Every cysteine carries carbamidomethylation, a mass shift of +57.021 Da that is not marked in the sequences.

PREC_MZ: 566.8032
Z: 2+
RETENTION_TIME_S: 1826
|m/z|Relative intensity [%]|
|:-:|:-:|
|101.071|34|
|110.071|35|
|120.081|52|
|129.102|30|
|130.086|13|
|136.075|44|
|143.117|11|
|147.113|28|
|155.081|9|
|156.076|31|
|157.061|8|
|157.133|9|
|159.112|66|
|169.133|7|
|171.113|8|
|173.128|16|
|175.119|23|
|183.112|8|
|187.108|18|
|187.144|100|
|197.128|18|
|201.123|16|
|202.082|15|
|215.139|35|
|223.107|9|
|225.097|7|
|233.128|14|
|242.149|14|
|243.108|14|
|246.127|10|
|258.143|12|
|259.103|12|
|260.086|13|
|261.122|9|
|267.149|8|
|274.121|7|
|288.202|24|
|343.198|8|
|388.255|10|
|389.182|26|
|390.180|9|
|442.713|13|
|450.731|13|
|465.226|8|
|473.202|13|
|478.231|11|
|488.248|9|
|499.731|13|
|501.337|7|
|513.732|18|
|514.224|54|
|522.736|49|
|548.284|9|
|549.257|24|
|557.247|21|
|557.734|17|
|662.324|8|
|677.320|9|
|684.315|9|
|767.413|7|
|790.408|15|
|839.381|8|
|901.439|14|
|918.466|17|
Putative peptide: TLQLQSWEK (99%)
Error: -0.5 ppm
Share of listed intensity explained: 29%
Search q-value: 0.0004
Specificity: one end was not made by the enzyme
Residues whose order the peaks leave open: T1-L2, Q5-E8
Assignments:
101.071	imm Q
129.102	y_1-H2O
130.086	y_1-NH3
147.113	y_1
187.144	a_2
197.128	b_2-H2O
215.139	b_2
258.143	y_2-H2O
343.198	b_3
450.731	y_7-H2O++
677.320	y_5
790.408	y_6
901.439	y_7-NH3
918.466	y_7

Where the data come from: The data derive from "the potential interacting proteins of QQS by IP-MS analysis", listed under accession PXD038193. The sample derives from Arabidopsis thaliana. Experimental condition: material: anthers; time: flower stage 12-15; genotype: QQS overexpression (35S:QQS-GFP); extract: anti-GFP immunoprecipitation. Proteins were digested with trypsin. Instrument and fragmentation method: LTQ, HCD.